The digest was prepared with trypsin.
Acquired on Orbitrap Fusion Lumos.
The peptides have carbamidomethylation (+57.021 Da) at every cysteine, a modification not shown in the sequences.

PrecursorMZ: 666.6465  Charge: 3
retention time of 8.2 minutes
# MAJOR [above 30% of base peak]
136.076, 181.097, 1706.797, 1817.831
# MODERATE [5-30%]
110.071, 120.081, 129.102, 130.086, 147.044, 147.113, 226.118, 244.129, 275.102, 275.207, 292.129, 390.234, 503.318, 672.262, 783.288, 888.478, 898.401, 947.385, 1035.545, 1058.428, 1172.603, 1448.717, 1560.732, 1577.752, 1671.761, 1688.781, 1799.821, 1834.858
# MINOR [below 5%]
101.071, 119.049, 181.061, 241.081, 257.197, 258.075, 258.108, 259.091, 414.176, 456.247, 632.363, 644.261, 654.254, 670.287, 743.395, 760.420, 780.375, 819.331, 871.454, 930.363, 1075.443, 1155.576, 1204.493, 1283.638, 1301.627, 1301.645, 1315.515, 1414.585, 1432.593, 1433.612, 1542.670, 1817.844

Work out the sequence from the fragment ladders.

Neutral mass 1996.918 Da (precursor m/z 666.6465, 3+).

y-ion ladder, read starting at the C-terminus, from H2O plus a proton (19.018):
y1 147.113: +128.095 = K
y2 275.207: +128.094 = K
y3 390.234: +115.027 = D
y4 503.318: +113.084 = L/I
y5 632.363: +129.045 = E
y6 760.420: +128.057 = Q
y7 888.478: +128.058 = Q
y8 1035.545: +147.067 = F
y9 1172.603: +137.058 = H
y10 1301.645: +129.042 = E
y11 1448.717: +147.072 = F
y12 1577.752: +129.035 = E
y13 1706.797: +129.045 = E
y14 1834.858: +128.061 = Q
Remaining mass between the last y ion and MH+: 163.07 = Y

The peptide matched here is YQEEFEHFQQELDKK; its mass is calculated as 1996.917 Da. The ladders do not distinguish L from I.

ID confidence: firm, 99%
Peak assignments: immonium Y (136.076), y13+ (1706.797), y14-NH3+ (1817.831), y2+ (275.207), y9+ (1172.603), y13-H2O+ (1688.781), y1-H2O+ (129.102), y8+ (1035.545), b2+ (292.129), y11+ (1448.717), b2-NH3+ (275.102), y12+ (1577.752), y1+ (147.113), immonium H (110.071), y7+ (888.478), y12-NH3+ (1560.732), y4+ (503.318), y3+ (390.234), immonium F (120.081), internal-DK (244.129), y1-NH3+ (130.086), y14+ (1834.858), internal-EE-H2O (241.081), y7-NH3+ (871.454), y6+ (760.420), internal-FEH (414.176), y10+ (1301.645), internal-EE (259.091), y12-H2O++ (780.375), internal-QE (258.108), y6-NH3+ (743.395), y2-H2O+ (257.197), y10-H2O+ (1283.638), y5+ (632.363), immonium Q (101.071), y9-NH3+ (1155.576)